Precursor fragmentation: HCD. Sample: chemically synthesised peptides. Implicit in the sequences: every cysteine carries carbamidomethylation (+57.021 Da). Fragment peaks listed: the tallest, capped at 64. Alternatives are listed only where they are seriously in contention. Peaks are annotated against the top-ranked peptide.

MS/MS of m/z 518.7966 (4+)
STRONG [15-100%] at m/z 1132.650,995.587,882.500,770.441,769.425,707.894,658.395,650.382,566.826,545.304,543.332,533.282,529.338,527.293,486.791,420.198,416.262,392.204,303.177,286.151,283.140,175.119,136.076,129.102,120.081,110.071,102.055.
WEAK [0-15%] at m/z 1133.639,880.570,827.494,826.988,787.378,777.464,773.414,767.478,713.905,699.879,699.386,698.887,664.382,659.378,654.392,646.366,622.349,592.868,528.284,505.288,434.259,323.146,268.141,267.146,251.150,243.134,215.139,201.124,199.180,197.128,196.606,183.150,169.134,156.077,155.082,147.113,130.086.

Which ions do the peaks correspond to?
immonium E	102.055
immonium H	110.071
b2	155.082
y1	175.119
int. LE-CO	215.139
int. LE	243.134
int. HL	251.150
b5++	267.146
b3	283.140
y2-NH3	286.151
y2	303.177
int. GQH	323.146
a4	392.204
y3	416.262
b4	420.198
b9++	486.791
a5	505.288
y4-H2O	527.293
b5	533.282
b10++	543.332
y4	545.304
b11++	592.868
b6	646.366
b12++	650.382
y5	658.395
b13-H2O++	698.887
b13-NH3++	699.386
b13++	707.894
y12++	713.905
y13++	770.441
y6	773.414
y14++	826.988
y14++ M+1	827.494

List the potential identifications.
PGQHLILRGIVDDLEIQR 99%

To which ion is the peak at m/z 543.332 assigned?
m/z 543.332 corresponds to b10++, i.e. the first 10 residues (PGQHLILRGI), charge 2+.

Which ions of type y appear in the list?
y1, y2, y3, y4, y5, y6, y12, y13 and y14.

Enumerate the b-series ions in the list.
b2, b3, b4, b5, b6, b9, b10, b11, b12 and b13.